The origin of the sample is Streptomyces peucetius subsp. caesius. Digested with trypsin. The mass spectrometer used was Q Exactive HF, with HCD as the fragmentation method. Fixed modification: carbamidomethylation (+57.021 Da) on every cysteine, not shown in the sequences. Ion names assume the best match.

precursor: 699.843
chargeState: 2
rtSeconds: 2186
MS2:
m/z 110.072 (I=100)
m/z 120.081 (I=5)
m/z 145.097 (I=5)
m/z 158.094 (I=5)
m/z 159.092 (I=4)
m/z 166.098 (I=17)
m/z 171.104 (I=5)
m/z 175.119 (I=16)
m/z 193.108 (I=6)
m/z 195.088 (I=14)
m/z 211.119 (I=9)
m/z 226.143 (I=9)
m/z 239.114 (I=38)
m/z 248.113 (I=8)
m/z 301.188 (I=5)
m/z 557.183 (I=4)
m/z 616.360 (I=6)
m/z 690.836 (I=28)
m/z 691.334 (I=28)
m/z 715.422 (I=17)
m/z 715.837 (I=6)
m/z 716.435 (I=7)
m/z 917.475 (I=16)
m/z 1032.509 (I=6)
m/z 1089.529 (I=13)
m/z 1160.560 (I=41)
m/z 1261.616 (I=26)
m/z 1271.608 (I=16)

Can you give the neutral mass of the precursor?
The calculation (m/z − 1.00728) × 2 returns 1397.671 Da.

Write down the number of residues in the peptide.
It contains 13 residues.

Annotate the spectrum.
110.072 imm(H)
158.094 y1-NH3
159.092 imm(W)
175.119 y1
211.119 a2
239.114 b2
616.360 y5
690.836 prec-H2O++
691.334 prec-NH3++
715.422 y6
917.475 y8
1032.509 y9
1089.529 y10
1160.560 y11
1261.616 y12

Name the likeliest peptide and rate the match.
{"HTAGDSDVLWAAR": "99%"}

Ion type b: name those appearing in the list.
b2.

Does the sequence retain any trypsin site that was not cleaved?
Zero.